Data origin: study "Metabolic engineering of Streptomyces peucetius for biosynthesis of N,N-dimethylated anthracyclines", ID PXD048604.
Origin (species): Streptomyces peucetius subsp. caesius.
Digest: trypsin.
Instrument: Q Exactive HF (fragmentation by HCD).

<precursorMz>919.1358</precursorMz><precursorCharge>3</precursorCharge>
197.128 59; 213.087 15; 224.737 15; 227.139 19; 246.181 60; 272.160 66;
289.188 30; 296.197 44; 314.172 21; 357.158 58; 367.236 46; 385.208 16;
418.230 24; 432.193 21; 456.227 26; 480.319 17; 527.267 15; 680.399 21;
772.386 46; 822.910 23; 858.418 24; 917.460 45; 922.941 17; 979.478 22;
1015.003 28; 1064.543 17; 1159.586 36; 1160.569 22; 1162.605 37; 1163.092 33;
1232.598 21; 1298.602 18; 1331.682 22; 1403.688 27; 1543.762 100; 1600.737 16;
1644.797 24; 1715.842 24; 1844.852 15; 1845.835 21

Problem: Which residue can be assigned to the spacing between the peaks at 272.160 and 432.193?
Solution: The distance between the peaks is 160.033, which fits the residue mass of cysteine (C) with carbamidomethylation, 160.031.

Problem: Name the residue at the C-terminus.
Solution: The residue is lysine (K).

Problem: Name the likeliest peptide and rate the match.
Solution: SAIC[+57.0215]PVVALEATPDVLSDVREDGDVK 99%

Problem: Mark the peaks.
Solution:
internal PV	197.128
internal PD	213.087
y2	246.181
b3	272.160
internal PVV	296.197
internal ALE	314.172
internal C[+57.0215]PV	357.158
internal PVVA	367.236
internal ALEA	385.208
y4	418.230
b4	432.193
internal C[+57.0215]PVV	456.227
internal PVVAL	480.319
y14++	772.386
y15++	822.910
y16++	858.418
y8	917.460
y17++	922.941
y18++	979.478
y19++	1015.003
y20++	1064.543
b22-H2O++	1160.569
y22++	1162.605
y11	1232.598
y12	1331.682
y14	1543.762
y15	1644.797
y16	1715.842
y17	1844.852

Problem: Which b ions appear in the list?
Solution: b3 and b4.

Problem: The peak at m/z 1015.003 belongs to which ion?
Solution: The ion at m/z 1015.003 is y19++, corresponding to the last 19 residues (ALEATPDVLSDVREDGDVK), charge 2+.

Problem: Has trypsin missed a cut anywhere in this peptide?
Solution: Number missed: 1, directly after R20.

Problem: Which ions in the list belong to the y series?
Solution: y2, y4, y8, y11, y12, y14, y15, y16, y17, y18, y19, y20 and y22.